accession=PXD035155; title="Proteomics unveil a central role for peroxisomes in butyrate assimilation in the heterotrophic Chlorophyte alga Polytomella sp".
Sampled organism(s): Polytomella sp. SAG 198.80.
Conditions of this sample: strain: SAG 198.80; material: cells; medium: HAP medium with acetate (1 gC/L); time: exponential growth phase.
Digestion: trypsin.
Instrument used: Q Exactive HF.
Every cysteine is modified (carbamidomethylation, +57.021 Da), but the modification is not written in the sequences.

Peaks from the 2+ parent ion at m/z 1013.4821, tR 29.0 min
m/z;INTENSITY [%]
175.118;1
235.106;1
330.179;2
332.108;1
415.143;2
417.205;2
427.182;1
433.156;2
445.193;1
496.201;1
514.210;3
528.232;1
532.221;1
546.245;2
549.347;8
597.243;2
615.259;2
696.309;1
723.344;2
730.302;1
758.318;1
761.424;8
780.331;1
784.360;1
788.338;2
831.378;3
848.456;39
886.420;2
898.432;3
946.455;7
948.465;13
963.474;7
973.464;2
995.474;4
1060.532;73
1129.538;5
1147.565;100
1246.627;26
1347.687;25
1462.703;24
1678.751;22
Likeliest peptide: FSISEDTVSPDSPDFVKR 99%
PTMs: none; Theoretical neutral mass: 2024.9691 Da; Backbone bonds with an ion: 11 of 17; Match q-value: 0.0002
Assignments: 1147.565 y(10), 1060.532 y(9), 848.456 y(7), 1246.627 y(11), 1347.687 y(12), 1462.703 y(13), 761.424 y(6), 549.347 y(4), 946.455 y(8)-NH3, 963.474 y(8), 831.378 y(15)-NH3++, 723.344 y(13)-NH3++, 415.143 internal DSPD, 433.156 internal SEDT, 417.205 b(4)-H2O, 330.179 b(3)-H2O, 780.331 b(7), 175.118 y(1), 445.193 internal ISED, 332.108 internal SED, 235.106 b(2)